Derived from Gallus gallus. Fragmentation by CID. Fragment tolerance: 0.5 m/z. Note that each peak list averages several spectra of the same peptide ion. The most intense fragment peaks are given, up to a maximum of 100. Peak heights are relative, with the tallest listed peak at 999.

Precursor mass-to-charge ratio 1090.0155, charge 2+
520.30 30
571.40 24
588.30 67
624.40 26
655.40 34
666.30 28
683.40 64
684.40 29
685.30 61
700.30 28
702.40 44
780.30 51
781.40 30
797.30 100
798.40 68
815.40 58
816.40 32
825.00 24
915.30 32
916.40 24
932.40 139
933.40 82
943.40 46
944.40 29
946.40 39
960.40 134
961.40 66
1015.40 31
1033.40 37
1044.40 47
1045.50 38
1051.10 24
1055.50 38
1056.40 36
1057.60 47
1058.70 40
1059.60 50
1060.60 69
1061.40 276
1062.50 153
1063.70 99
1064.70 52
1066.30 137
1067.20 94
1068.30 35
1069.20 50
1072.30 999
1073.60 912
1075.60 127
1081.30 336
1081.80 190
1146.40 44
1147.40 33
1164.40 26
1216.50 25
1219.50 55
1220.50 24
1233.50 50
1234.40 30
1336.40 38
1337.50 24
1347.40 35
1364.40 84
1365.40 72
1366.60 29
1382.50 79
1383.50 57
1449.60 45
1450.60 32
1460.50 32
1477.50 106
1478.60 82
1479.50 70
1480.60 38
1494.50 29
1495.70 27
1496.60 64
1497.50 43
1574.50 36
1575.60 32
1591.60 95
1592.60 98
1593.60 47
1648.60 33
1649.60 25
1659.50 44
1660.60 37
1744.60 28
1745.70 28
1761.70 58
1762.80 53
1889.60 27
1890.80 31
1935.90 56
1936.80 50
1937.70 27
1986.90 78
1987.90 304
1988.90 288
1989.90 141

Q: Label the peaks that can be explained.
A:
- 588.30: y5
- 815.40: y7 +LN
- 946.40: y8 +M
- 1033.40: y9 +S
- 1219.50: y11 +EG
- 1382.50: y12 +Y
- 1496.60: y13 +N
- 1935.90: y16 +YLY
- 520.30: b4
- 797.30: b6 +YN
- 960.40: b7 +Y
- 1146.40: b9 +EG
- 1233.50: b10 +S
- 1364.40: b11 +M
- 1477.50: b12 +L
- 1591.60: b13 +N
- 1648.60: b14 +G
- 1761.70: b15 +L
- 685.30: y6-NH3
- 1015.40: y9-H2O
- 666.30: b5-NH3
- 780.30: b6-NH3
- 943.40: b7-NH3
- 1072.30: b8-NH3
- 1216.50: b10-NH3
- 1347.40: b11-NH3
- 1460.50: b12-NH3
- 1574.50: b13-NH3
- 1744.60: b15-NH3
- 932.40: a7
- 1061.40: a8
- 1449.60: a12
- 1081.30: prec-H2O(2+)
- 1081.80: prec-NH3(2+)
- 781.40: b6-NH3 iso1
- 816.40: y7 iso1
- 944.40: b7-NH3 iso1
- 961.40: b7 iso1
- 1147.40: b9 iso1
- 1220.50: y11 iso1
- 1234.40: b10 iso1
- 1383.50: y12 iso1
- 1497.50: y13 iso1
- 1575.60: b13-NH3 iso1
- 1592.60: b13 iso1
- 1649.60: b14 iso1
- 1745.70: b15-NH3 iso1
- 1762.80: b15 iso1
- 1936.80: y16 iso1

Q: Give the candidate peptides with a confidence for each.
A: {"RSYLYNYEGSMLNGLQDR": "very high"}

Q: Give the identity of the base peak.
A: m/z: 1072.30 | Ion: b8-NH3 | Description: the first 8 residues (RSYLYNYE), charge 1+ after loss of ammonia

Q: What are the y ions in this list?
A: y5, y7, y8, y9, y11, y12, y13 and y16.